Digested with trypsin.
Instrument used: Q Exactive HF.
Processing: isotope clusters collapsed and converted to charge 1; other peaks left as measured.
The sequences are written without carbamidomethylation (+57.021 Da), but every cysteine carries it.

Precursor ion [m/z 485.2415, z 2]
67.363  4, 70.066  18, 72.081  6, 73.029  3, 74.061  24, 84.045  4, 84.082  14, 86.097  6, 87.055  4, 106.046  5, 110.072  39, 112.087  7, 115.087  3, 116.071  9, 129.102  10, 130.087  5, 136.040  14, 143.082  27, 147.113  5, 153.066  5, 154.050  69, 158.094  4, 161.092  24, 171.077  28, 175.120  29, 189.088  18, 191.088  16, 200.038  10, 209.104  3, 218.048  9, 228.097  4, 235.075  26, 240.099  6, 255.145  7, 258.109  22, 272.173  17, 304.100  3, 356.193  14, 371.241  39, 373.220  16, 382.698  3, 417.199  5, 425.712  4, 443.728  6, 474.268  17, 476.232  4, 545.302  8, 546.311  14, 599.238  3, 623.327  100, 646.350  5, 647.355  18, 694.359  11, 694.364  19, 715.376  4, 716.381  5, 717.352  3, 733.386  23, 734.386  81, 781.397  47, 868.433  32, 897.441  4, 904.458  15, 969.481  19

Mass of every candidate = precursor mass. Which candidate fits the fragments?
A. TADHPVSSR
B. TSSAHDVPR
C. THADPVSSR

B, which is TSSAHDVPR. Matching b and y ions: 3 for A, 9 for B and 3 for C.

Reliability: 99%
Fragment annotation: 175.120 is y1, 272.173 is y2, 371.241 is y3, 623.327 is y5, 694.364 is y6, 781.397 is y7, 868.433 is y8, 189.088 is b2, 599.238 is b6, 158.094 is y1-NH3, 255.145 is y2-NH3, 425.712 is y8-H2O++, 171.077 is b2-H2O, 258.109 is b3-H2O, 74.061 is a1, 161.092 is a2, 476.232 is prec-H2O++, 969.481 is prec, 209.104 is int AH, 70.066 is P immonium, 72.081 is V immonium, 110.072 is H immonium, 112.087 is R-NH3 immonium